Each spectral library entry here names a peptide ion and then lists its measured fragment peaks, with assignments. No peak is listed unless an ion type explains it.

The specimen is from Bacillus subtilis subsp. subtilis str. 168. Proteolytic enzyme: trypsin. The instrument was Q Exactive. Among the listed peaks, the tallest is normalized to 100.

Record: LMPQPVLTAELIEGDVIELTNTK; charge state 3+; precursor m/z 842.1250
<pre>
836.4531 | 100 prec-NH3³⁺
1089.5801 | 96 y10
818.4617 | 78 y7
1218.6216 | 78 y11
226.1187 | 69 internal PQ
705.3787 | 62 y6
463.2515 | 54 y4
217.1372 | 51 a2
362.2039 | 48 y3
169.1337 | 46 internal PV-CO
576.3351 | 40 y5
1080.5813 | 38 b10
243.1340 | 31 internal EL
422.2405 | 28 internal PQPV
245.1321 | 26 b2
535.3255 | 23 internal PQPVL
1331.6993 | 23 y12
917.5336 | 21 y8
1032.5583 | 21 y9
102.0554 | 19 imm. E
248.1609 | 17 y2
1193.6550 | 16 b11
1200.6105 | 16 y11-H2O
779.4475 | 16 b7
611.3416 | 16 internal PVLTAE
147.1132 | 15 y1
636.3728 | 15 internal PQPVLT
215.1393 | 13 internal LT
302.0979 | 13 internal EGD
201.0872 | 13 internal AE
302.1350 | 12 internal TAE
310.2135 | 10 internal PVL
197.1290 | 10 internal PV
470.2462 | 10 b4
284.0883 | 10 internal EGD-H2O
666.3683 | 9 b6
199.1811 | 9 internal LI-CO
198.1239 | 9 internal PQ-CO
933.5199 | 8 b9-H2O
129.1021 | 8 y1-H2O
227.1747 | 8 internal LI
356.2177 | 7 internal ELI
</pre>
Conf.: high, 99%

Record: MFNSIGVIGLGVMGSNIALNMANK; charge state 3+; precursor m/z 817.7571
<pre>
1132.5779 | 100 y11
761.3980 | 92 y7
1263.6213 | 63 y12
104.0533 | 57 imm. M
690.3607 | 49 y6
129.1024 | 44 y1-H2O
251.1220 | 44 a2
577.2773 | 43 y5
261.1551 | 43 y2
332.1935 | 37 y3
874.4767 | 31 y8
120.0812 | 30 imm. F
1075.5581 | 25 y10
279.1166 | 25 b2
147.1133 | 24 y1
228.1345 | 23 internal NI
463.2328 | 22 y4
327.2039 | 21 internal GVIG
462.1791 | 19 b4-H2O
732.3406 | 18 b7-NH3
202.0829 | 16 internal NS
171.1129 | 15 internal IG
988.5208 | 14 y9
393.1574 | 14 b3
315.1660 | 13 y3-NH3
1089.5740 | 13 b11
244.1294 | 12 y2-NH3
189.0696 | 12 internal MG
919.4681 | 12 b9
480.1931 | 12 b4
1071.5610 | 11 b11-H2O
749.3615 | 11 b7
299.1734 | 11 internal NIA
200.1396 | 11 internal NI-CO
372.1863 | 10 internal NSIG
262.1198 | 10 internal FN
143.1183 | 10 internal IG-CO
259.1036 | 8 internal GSN
1115.5549 | 8 y11-NH3
1419.7057 | 8 y14
130.0867 | 8 y1-NH3
575.2632 | 7 b5-H2O
1246.6031 | 6 y12-NH3
721.3702 | 5 a7
902.4510 | 5 b9-NH3
</pre>
Conf.: high, 99%

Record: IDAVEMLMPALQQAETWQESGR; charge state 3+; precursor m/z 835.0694
<pre>
1600.7715 | 100 y14
1063.4834 | 90 y9
992.4429 | 72 y8
300.1576 | 67 b3
863.4009 | 61 y7
229.1186 | 61 b2
1191.5386 | 60 y10
762.3514 | 52 y6
659.3074 | 51 b6
169.0973 | 41 internal PA
1583.7528 | 41 y14-NH3
576.2728 | 40 y5
319.1725 | 37 y3
410.2403 | 32 internal PALQ
448.2148 | 32 y4
772.3914 | 29 b7
1319.5948 | 29 y11
282.1817 | 28 internal PAL
903.4277 | 24 b8
1174.5199 | 22 y10-NH3
415.1817 | 22 internal DAVE
171.1133 | 20 internal AV
538.2977 | 20 internal PALQQ
374.1746 | 18 internal EML
101.0714 | 18 imm. Q
242.1501 | 18 internal LQ
1731.8085 | 18 y15
201.1236 | 18 a2
175.1190 | 18 y1
232.1404 | 17 y2
159.0916 | 17 imm. W
559.2426 | 15 y5-NH3
286.1395 | 14 internal DAV
1301.5824 | 14 y11-H2O
143.1183 | 13 internal AV-CO
371.2289 | 13 a4
141.1023 | 12 internal PA-CO
431.1954 | 11 internal AVEM
1173.5323 | 11 y10-H2O
1302.5640 | 11 y11-NH3
261.0905 | 10 internal EM
201.0882 | 10 internal AE
245.1306 | 10 internal ML
399.2245 | 10 b4
257.1243 | 10 internal QQ
974.4382 | 9 y8-H2O
1432.6741 | 9 y12
</pre>
Conf.: high, 99%